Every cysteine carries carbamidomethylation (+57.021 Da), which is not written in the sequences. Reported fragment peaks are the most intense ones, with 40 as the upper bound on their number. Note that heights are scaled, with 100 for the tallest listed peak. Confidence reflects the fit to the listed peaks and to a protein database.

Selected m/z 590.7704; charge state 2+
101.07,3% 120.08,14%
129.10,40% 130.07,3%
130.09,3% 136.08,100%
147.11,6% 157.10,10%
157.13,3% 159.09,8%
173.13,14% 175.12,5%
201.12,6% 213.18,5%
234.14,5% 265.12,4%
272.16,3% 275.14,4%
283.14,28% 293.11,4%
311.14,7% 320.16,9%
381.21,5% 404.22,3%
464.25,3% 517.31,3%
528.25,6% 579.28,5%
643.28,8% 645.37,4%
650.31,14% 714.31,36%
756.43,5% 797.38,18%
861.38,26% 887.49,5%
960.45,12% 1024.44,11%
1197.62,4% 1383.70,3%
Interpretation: GVYFADM[+15.9949]FSK - confident, 99%
Modifications: oxidation on M7
Molecular formula: C55H77N11O16S
Calculated mass: 1179.5270 Da
Precursor error: -0.7 ppm
Share of listed intensity explained: 80%
Bond coverage: 8 of 9
Stretches of unproven order: G1-V2
Fragment ions:
101.07,3% [?] 120.08,14% [imm(F)]
129.10,40% [a2] 130.07,3% [?]
130.09,3% [y1-NH3] 136.08,100% [imm(Y)]
147.11,6% [y1] 157.10,10% [b2]
157.13,3% [?] 159.09,8% [?]
173.13,14% [?] 175.12,5% [?]
201.12,6% [?] 213.18,5% [?]
234.14,5% [y2] 265.12,4% [?]
272.16,3% [?] 275.14,4% [?]
283.14,28% [int(YF-CO)] 293.11,4% [?]
311.14,7% [int(YF)] 320.16,9% [b3]
381.21,5% [y3] 404.22,3% [?]
464.25,3% [y4-CH4SO] 517.31,3% [?]
528.25,6% [y4] 579.28,5% [y5-CH4SO]
643.28,8% [y5] 645.37,4% [?]
650.31,14% [y6-CH4SO] 714.31,36% [y6]
756.43,5% [?] 797.38,18% [y7-CH4SO]
861.38,26% [y7] 887.49,5% [?]
960.45,12% [y8-CH4SO] 1024.44,11% [y8]
1197.62,4% [?] 1383.70,3% [?]

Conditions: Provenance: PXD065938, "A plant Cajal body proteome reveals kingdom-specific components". The sample was obtained from Nicotiana benthamiana. Sample details: material: leaf; extract: streptavidin-enriched biotinylated proteins; treatment: biotin labelling; method: Q Exactive HF, top7; pooled peak list. Digestion protease: trypsin. The software merged each recognised isotope cluster into one peak at charge 1.